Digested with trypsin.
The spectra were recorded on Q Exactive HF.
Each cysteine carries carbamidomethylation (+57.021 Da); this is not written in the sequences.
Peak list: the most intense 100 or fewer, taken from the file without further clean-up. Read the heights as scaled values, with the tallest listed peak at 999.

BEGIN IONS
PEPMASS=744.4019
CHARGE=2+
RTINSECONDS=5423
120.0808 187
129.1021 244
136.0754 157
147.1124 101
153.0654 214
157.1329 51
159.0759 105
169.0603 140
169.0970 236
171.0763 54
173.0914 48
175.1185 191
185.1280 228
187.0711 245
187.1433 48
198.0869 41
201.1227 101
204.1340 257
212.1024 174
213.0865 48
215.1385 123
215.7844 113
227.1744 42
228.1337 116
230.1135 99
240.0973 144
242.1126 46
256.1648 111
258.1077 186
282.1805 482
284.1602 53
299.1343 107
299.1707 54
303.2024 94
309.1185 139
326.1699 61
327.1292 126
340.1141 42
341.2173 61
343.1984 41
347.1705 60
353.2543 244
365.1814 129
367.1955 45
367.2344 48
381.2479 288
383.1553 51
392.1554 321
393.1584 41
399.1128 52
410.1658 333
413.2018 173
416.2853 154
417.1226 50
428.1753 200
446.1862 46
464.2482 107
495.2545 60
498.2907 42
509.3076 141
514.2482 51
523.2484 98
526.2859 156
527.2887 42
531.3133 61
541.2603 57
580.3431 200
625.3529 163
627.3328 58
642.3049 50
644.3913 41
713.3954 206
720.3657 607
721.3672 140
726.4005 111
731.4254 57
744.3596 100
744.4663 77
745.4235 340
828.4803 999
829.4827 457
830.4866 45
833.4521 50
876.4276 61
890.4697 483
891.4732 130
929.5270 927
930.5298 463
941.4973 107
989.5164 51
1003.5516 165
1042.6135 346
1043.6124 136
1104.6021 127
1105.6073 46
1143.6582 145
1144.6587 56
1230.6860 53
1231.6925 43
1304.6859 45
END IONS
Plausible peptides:
* EGASTITPSLDLVGK, high, 99%
Chemical formula: C64H110N16O24
Theoretical neutral mass: 1486.7879 Da
Mass error: +0.9 ppm
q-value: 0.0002
Precursor neutral mass: 1486.789 Da
Order taken from the database: E1-G2
Explained peaks:
147.1124: y1
204.1340: y2
303.2024: y3
416.2853: y4
531.3133: y5
644.3913: y6
731.4254: y7
828.4803: y8
929.5270: y9
1042.6135: y10
1143.6582: y11
1230.6860: y12
187.0711: b2
258.1077: b3
446.1862: b5
129.1021: y1-H2O
169.0603: b2-H2O
240.0973: b3-H2O
327.1292: b4-H2O
428.1753: b5-H2O
541.2603: b6-H2O
642.3049: b7-H2O
159.0759: a2
230.1135: a3
413.2018: PSLD internal
526.2859: PSLDL internal
625.3529: PSLDLV internal
527.2887: PSLDL internal+i
829.4827: y8+i
830.4866: y8+2i
930.5298: y9+i
1043.6124: y10+i
1144.6587: y11+i
1231.6925: y12+i